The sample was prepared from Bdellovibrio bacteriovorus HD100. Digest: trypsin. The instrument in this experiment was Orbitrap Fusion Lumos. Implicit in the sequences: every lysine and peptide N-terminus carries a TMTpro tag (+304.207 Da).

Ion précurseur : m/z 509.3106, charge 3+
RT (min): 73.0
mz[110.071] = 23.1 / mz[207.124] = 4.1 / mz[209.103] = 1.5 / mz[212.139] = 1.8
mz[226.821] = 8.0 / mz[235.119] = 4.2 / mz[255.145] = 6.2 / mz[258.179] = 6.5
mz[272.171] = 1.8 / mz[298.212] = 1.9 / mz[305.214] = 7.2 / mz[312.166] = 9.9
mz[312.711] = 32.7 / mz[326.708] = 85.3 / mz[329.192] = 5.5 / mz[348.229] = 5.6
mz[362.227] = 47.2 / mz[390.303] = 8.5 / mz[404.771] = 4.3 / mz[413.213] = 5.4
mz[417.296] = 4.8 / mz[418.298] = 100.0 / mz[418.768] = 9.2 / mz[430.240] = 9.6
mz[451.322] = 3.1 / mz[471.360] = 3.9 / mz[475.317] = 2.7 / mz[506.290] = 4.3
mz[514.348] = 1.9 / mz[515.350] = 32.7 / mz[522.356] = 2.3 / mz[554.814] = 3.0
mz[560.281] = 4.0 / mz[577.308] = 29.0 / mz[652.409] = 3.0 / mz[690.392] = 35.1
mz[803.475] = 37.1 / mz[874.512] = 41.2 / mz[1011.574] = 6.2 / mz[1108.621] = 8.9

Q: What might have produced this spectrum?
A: LPHALLFTGPR
Confidence: confident

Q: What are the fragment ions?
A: 110.071 imm. H, 207.124 int(PH-28), 209.103 int(HA), 235.119 int(PH), 255.145 y2-17, 272.171 y2, 298.212 int(ALL), 305.214 whole tag, 312.166 y3-17, 326.708 b3^2, 329.192 y3, 362.227 b4^2, 390.303 a1, 413.213 y4-17, 418.298 b1, 418.768 b5^2, 430.240 y4, 506.290 y9^2, 515.350 b2, 554.814 y10^2, 560.281 y5-17, 577.308 y5, 652.409 b3, 690.392 y6, 803.475 y7, 874.512 y8, 1011.574 y9, 1108.621 y10

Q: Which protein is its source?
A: DNA polymerase III subunit gamma/tau (dnaX, Q6MH32), residues 53 to 63.